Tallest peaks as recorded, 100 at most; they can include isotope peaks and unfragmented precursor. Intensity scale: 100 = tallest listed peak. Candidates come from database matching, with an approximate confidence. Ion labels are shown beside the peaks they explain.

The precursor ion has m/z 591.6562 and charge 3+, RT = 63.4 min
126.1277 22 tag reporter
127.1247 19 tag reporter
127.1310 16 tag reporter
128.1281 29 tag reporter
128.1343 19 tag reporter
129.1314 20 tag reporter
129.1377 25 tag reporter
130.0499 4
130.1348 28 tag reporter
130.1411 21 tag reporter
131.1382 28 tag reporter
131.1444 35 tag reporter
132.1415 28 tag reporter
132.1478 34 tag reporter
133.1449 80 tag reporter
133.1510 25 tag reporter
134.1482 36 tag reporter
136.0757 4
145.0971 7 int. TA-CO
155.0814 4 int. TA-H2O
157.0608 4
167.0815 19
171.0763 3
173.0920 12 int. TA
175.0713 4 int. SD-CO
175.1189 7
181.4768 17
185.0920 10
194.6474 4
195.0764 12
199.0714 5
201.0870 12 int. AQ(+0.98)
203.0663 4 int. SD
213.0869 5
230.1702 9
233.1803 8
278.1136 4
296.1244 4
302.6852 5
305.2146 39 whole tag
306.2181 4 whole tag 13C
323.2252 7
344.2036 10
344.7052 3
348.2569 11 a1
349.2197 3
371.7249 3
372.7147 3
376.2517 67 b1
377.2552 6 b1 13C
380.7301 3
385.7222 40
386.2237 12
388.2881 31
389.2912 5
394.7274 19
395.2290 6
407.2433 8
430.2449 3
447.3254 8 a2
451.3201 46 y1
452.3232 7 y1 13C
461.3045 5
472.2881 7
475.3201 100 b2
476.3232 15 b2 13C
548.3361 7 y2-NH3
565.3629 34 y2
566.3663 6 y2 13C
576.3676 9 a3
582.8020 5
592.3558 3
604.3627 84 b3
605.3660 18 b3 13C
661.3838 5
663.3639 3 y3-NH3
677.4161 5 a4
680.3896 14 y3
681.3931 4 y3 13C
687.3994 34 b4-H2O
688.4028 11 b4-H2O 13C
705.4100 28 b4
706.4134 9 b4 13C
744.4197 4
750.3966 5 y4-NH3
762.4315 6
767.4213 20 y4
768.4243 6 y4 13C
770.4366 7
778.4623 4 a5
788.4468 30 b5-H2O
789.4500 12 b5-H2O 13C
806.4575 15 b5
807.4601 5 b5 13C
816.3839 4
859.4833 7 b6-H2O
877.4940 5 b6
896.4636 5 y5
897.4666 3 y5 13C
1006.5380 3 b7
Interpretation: (+304.21)-AVETTAQ(+0.98)SDNK(+304.21)
Probability correct: 99%
Modifications: a TMTpro tag on the N-terminus, deamidation on Q7 and a TMTpro tag on K11
Formula: C62[13C]14H127N15[15N]4O28
Theoretical neutral mass: 1771.9449 Da
Bonds covered: 10 of 10
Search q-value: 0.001
Neutral mass: 1771.947 Da
Stretches of unproven order: none

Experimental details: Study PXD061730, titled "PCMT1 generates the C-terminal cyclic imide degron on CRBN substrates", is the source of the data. Species in the dataset: Homo sapiens and Mus musculus. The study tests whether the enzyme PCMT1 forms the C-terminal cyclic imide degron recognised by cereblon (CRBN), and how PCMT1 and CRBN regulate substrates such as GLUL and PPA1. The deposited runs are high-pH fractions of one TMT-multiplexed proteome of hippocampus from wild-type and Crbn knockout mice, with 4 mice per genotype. Recorded for this sample: run type: fraction series; material: hippocampus; tmt channels: wild type and Crbn knockout mice (4 each); fraction: 7. Digestion: trypsin. Fragmentation: HCD; instrument: Orbitrap Eclipse.